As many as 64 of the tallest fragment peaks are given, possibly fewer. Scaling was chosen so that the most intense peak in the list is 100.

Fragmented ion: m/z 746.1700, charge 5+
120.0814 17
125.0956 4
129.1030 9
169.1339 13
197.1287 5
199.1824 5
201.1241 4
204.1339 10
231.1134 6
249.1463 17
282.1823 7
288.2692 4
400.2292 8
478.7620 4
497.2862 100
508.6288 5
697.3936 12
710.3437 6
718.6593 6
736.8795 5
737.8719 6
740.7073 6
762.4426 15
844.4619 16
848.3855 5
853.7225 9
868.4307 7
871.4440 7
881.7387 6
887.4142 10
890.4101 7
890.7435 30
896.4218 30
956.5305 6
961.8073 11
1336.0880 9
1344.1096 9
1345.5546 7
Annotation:
| m/z | ion |
|---|---|
| 120.0814 | imm F |
| 169.1339 | internal-PV-CO |
| 197.1287 | internal-PV |
| 201.1241 | internal-VT |
| 249.1463 | y5++ |
| 400.2292 | y4+ |
| 497.2862 | y5+ |
| 697.3936 | y7+ |
| 844.4619 | y8+ |
| 853.7225 | b23+++ |
| 896.4218 | b24+++ |
| 1344.1096 | b24++ |
Ranking:
1. QAYAHARPDFDVTDDASLVEHYGQPVFTVPGAPR, low, 60%
Measured neutral mass: 3725.814 Da

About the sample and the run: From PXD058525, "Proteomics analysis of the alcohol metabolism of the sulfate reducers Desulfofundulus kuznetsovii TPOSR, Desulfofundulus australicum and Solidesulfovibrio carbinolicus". The sample: material: cells; genotype: wild type; treatment: electron donor: ethanol; dose: 20 mM; medium: sulfate basal medium with cobalt and vitamin B12; time: mid-exponential phase. Proteins were digested with trypsin. These are HCD spectra acquired on Orbitrap Exploris 480.